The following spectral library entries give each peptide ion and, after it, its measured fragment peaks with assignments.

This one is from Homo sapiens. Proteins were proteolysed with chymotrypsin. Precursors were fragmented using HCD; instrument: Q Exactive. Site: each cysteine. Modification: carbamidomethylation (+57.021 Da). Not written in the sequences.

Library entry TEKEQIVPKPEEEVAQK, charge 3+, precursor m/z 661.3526
129.102; 1000 y1-H2O+
130.086; 59 y1-NH3+
136.076; 133
147.113; 124 y1+
173.128; 90
182.082; 59
183.076; 63
185.092; 56
186.123; 58
200.103; 133 int(AQ)
203.103; 221 a2+
226.155; 643 int(PK)
227.102; 78 int(PE)
231.097; 160 b2+
240.135; 108
258.109; 91 int(EQ)
258.144; 82 y2-NH3+
295.139; 68
346.209; 104 y3+
351.197; 60
365.191; 64 b6++
371.192; 65 int(EQI)
414.203; 56
419.196; 109
420.198; 161
422.719; 211
445.277; 73 y4+
465.233; 347 y8++
488.235; 120 b4+
562.290; 178
577.805; 259 y10++
584.656; 239 y15+++
595.641; 56
598.359; 164
616.294; 153 b5+
627.346; 105 y11++
655.373; 70
655.681; 77 precursor-NH3+++
656.354; 88
703.364; 106 y6+
711.362; 61 b6-H2O+
715.364; 63
729.378; 259 b6+
739.404; 74 y13-NH3++
740.921; 79
747.374; 57
747.913; 84 y13++
769.386; 84 b13++
809.406; 72
810.434; 95 b7-H2O+
811.430; 209
812.433; 227 y14++
816.395; 94
828.445; 326 b7+
832.401; 73 y7+
844.430; 129
876.482; 162 y15++
880.438; 87
892.949; 101
913.419; 96
929.457; 696 y8+
1123.580; 129
1139.508; 83
1154.605; 436 y10+
Match confidence: 0.99

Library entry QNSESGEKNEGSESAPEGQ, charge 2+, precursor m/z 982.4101
121.634; 11
147.076; 41 y1+
160.697; 18
187.071; 30 y2-NH3+
199.107; 34 int(PE-CO)
204.097; 94 y2+
226.081; 18 b2-NH3+
227.102; 192 int(PE)
243.108; 25 b2+
274.765; 15
284.125; 96 int(PEG)
301.150; 22
315.129; 26 y3-H2O+
333.138; 17 y3+
343.124; 19
396.151; 14
412.182; 73 y4-H2O+
413.166; 43 y4-NH3+
430.193; 1000 y4+
441.174; 17 b4-H2O+
501.231; 89 y5+
588.259; 20 y6+
732.282; 26 b7+
750.298; 23
767.819; 17 b15++
791.243; 17
803.354; 57
804.341; 19 y8+
861.353; 19 y9+
910.290; 18
973.406; 73 precursor-H2O++
989.420; 18
1023.391; 17
1076.438; 33
1086.426; 39 b10-NH3+
1103.454; 33 b10+
1292.505; 19
1358.528; 27 b13-H2O+
1464.577; 22
1488.626; 22 y15-NH3+
1489.603; 28
1498.596; 23
1499.591; 78
1500.569; 30
1506.628; 26 a15+
1516.613; 102 b15-H2O+
1517.611; 136 b15-NH3+
1534.627; 181 b15+
1721.734; 25 y17+
Match confidence: 0.99